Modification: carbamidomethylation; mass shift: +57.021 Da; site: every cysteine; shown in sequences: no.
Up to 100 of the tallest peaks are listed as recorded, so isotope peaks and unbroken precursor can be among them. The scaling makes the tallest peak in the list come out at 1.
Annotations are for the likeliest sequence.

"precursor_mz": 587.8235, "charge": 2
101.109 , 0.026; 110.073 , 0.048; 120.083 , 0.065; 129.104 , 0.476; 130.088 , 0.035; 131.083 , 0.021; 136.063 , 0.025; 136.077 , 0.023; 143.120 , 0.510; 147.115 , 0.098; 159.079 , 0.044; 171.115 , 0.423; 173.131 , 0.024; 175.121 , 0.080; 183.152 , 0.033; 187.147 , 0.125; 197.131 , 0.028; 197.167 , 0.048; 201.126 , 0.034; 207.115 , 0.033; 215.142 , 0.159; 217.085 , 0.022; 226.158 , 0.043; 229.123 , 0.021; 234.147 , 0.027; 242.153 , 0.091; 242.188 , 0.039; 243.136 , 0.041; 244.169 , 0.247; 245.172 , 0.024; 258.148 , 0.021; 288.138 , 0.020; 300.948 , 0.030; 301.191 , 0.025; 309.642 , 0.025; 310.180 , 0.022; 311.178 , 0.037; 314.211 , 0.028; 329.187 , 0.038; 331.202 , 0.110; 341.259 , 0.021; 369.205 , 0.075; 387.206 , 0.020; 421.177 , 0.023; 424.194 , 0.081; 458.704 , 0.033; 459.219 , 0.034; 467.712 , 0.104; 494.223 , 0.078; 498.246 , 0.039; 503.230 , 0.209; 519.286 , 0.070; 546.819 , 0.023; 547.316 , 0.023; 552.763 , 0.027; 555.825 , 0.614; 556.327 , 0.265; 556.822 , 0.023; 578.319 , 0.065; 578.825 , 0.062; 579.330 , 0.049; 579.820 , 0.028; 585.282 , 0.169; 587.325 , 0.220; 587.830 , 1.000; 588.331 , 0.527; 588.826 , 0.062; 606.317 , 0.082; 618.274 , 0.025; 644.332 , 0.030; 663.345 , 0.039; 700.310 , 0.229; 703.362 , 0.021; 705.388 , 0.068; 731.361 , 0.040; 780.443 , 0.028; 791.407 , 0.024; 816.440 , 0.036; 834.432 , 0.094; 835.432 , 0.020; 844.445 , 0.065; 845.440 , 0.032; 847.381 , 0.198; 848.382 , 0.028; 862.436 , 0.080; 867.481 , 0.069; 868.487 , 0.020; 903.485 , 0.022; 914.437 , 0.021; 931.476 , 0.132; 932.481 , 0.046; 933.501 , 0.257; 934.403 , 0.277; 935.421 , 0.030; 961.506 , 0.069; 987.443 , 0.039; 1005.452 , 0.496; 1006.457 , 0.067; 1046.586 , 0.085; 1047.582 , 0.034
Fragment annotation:
precursor-CH4SO(2+): 555.825
y1-H2O: 129.104
precursor-CH4SO(2+) isotope: 556.327
y2: 244.169
b8: 931.476
y3: 331.202
y1: 147.115
y8: 961.506
b8-CH4SO: 867.481
b7: 844.445
b8 isotope: 932.481
y2-H2O: 226.158
b6: 731.361
y1-NH3: 130.088
b7 isotope: 845.440
b7-CH4SO: 780.443
imm K: 101.109
b5(2+): 309.642
b5: 618.274
y2 isotope: 245.172
a8: 903.485
a6: 703.362
b8-CH4SO isotope: 868.487
Ranked matches: {"RGQEM(+15.99)IISPK": 0.90}
Modifications: oxidation on M5 | Molecular formula: C49H87N15O16S | Precursor error: +12.6 ppm | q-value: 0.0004 | Protein: TrkA family potassium uptake protein (CKN69_11330, A0A2R8A1I4) | Location: 182-191 | Taxon: Carnobacterium divergens | Precursor neutral mass: 1173.632 Da
Another precursor seems to contribute: AVASFDSEGHR (2+), giving b2 171.115, y1 175.121, b3 242.153, b4 329.187, y3 369.205, y4 498.246, y5 585.282, y6 700.310, y7 847.381, y9 1005.452

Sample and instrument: Sample conditions: material: bacterial cells; medium: meat simulation medium; time: exponential growth phase. enzyme=trypsin. Run on Q Exactive HF-X, fragmented with HCD.